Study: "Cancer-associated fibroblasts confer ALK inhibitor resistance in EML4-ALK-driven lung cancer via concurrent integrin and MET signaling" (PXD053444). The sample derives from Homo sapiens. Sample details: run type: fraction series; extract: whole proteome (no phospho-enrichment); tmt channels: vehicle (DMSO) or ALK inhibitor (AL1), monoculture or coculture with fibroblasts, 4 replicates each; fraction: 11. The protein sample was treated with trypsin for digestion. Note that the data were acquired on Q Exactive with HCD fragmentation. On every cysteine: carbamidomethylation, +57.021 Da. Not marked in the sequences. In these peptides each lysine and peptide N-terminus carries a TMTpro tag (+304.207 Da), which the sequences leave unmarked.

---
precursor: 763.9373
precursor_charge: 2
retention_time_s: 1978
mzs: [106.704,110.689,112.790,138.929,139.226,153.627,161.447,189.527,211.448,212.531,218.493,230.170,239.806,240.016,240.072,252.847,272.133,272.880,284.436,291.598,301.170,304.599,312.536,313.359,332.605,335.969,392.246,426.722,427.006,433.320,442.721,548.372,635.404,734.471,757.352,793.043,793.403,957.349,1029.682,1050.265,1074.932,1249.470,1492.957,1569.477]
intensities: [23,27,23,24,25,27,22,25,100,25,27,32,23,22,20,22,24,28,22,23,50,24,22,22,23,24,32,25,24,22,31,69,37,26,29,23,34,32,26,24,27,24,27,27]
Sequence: SQTGDVSPK
Confidence: 0.98
Calculated monoisotopic mass: 1525.8597 Da | Error: +0.2 ppm | Explained intensity: 16% | Bond coverage: 4 of 8 | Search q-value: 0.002 | Taxon: Homo sapiens | Neutral mass: 1525.860 Da
Labelled peaks: 548.37 y2 | 635.40 y3 | 734.47 y4 | 392.25 b1 | 793.40 b5